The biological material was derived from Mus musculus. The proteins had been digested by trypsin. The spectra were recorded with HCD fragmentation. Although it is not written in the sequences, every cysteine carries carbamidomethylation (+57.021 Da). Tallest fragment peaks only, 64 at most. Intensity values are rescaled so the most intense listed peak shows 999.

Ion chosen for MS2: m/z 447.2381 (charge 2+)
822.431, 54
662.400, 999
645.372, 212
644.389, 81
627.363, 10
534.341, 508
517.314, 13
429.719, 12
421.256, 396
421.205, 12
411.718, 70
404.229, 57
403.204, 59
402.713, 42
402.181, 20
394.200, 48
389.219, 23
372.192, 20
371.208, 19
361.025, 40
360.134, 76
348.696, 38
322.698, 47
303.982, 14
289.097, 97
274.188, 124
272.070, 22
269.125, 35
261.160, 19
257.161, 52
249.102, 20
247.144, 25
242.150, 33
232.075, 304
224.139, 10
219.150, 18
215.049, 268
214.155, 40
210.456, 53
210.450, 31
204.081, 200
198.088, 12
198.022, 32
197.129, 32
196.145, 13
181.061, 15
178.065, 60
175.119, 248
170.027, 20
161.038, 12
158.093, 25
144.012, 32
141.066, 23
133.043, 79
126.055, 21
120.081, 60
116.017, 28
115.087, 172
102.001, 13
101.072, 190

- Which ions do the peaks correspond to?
  175.12	y1 +R
274.19	y2 +V
421.26	y3 +F
534.34	y4 +I
662.40	y5 +Q
822.43	y6 +C
411.72	y6 2+
232.08	b2 +AC
360.13	b3 +Q
158.09	y1-NH3
257.16	y2-NH3
404.23	y3-NH3
517.31	y4-NH3
645.37	y5-NH3
403.20	y6-NH3 2+
204.08	a2
214.16	internal QI-CO
219.15	internal FV-CO
242.15	internal QI
247.14	internal FV
261.16	internal IF
289.10	internal CQ
389.22	internal QIF
402.18	internal CQI
101.07	Q immonium
120.08	F immonium
133.04	C(cam) immonium

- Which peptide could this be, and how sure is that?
  ACQIFVR 0.99